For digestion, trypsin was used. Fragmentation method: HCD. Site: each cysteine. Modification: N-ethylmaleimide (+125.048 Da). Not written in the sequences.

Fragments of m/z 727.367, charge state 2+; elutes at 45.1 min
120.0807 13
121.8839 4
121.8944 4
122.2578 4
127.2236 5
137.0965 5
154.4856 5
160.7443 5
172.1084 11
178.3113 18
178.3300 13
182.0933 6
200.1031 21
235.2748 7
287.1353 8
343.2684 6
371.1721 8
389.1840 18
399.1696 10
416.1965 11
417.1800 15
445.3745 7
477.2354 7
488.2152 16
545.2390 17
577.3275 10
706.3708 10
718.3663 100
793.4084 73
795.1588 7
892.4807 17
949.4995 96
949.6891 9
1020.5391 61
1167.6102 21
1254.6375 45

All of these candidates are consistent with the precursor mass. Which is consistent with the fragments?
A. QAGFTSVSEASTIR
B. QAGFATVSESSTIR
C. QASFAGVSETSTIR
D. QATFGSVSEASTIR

Option C. Number of matched b and y ions: 3 for A, 2 for B, 10 for C and 3 for D.

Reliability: very strong
What each peak is: [(718.3663, "p-H2O++"), (949.4995, "y9"), (793.4084, "y7"), (1020.5391, "y10"), (1254.6375, "y12"), (200.1031, "b2"), (1167.6102, "y11"), (892.4807, "y8"), (545.2390, "b6-NH3"), (488.2152, "b5-NH3"), (417.1800, "b4-NH3"), (120.0807, "imm F"), (172.1084, "a2"), (416.1965, "b4-H2O"), (706.3708, "y6"), (577.3275, "y5"), (287.1353, "b3"), (182.0933, "b2-H2O")]